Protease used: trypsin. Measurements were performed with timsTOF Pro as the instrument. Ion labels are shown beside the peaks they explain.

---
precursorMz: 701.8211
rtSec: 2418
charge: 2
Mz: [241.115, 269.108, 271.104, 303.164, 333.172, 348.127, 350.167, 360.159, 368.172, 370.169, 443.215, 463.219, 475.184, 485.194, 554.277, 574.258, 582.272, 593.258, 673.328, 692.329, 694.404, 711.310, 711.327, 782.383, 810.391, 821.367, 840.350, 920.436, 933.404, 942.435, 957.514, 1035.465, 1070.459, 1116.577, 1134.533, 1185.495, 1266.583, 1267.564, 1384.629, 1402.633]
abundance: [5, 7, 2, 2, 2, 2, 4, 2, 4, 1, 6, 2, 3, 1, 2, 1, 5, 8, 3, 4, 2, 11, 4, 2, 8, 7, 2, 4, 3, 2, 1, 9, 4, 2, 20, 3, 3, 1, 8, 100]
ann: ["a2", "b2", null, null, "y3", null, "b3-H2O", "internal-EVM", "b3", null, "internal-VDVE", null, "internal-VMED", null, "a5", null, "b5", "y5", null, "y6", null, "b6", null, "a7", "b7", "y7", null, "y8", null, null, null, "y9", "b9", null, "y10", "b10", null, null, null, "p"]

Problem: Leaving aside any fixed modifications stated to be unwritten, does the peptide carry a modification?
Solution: No, nothing to report.

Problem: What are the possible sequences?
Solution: HMVDVEVMEDAK
Conf.: very high

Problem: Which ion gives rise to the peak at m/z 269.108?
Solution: m/z 269.108 represents b2, namely the first 2 residues (HM), charge 1+.